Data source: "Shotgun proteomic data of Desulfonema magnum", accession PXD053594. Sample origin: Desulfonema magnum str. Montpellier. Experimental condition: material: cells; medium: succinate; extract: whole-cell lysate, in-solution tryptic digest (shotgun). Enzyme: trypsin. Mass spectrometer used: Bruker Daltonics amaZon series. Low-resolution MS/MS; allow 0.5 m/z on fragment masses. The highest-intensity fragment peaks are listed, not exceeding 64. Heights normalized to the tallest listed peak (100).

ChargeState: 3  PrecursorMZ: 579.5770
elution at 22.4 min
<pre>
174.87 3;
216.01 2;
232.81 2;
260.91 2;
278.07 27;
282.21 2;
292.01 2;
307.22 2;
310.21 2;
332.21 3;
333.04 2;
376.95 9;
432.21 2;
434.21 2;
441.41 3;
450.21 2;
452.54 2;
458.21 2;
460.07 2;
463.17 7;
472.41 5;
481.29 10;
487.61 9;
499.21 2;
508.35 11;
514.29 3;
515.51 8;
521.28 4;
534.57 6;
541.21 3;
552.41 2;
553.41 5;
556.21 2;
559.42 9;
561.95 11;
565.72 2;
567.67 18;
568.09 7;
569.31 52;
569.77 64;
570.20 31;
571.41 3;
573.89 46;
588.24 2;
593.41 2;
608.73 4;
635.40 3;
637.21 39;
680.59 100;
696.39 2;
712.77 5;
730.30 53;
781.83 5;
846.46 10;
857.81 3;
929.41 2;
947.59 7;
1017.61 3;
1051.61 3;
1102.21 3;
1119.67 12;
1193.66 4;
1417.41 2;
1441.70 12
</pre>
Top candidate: YNVSGAQHGTSGNSSDR 99%
Elemental formula: C68H105N25O29
Calculated mass: 1735.7510 Da
Backbone bonds with an ion: 5 of 16
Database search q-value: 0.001
Taxon: Desulfonema magnum
Fragment assignments: 174.87 [y1], 278.07 [b2], 376.95 [y3 or b3], 481.29 [y15-H2O+++], 499.21 [b10-H2O++], 508.35 [b10++], 521.28 [b5], 608.73 [y12++], 637.21 [y13++ or b13++], 680.59 [y14++ or b14++], 730.30 [y15++], 781.83 [b16++], 1102.21 [b11]